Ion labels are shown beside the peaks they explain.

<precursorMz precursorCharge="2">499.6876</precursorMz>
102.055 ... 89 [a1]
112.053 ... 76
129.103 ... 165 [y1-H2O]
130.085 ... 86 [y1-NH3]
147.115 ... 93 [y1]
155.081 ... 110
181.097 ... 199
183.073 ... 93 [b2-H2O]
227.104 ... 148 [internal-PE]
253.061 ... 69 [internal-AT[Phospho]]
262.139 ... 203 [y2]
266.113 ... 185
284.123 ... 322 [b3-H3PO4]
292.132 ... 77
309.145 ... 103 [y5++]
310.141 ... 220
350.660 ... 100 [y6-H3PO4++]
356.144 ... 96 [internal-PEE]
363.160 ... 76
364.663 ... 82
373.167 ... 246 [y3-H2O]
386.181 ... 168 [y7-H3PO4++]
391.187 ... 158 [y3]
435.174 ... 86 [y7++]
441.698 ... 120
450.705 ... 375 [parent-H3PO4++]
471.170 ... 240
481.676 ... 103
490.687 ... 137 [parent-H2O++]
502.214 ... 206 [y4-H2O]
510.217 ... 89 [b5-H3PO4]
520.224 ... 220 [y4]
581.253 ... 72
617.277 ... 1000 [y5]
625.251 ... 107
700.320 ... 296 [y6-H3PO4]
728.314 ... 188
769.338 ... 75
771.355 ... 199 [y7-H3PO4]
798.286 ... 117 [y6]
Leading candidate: [Acetyl]-SAT[Phospho]PEEDK
Confidence: 0.98
Next best: none
Mods: acetylation on the N-terminus and phosphorylation on T3; Explained intensity: 72%; Bonds covered: 7 of 7; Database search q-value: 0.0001; Protein: Small ubiquitin-related modifier 2 (SUMO2, Q9FLP6); Neutral mass: 997.361 Da; Residues the ladder does not order: none

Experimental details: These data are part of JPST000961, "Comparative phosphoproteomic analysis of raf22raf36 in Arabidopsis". Organism of origin: Arabidopsis thaliana. The digest was prepared with trypsin. These spectra were measured on TripleTOF 5600.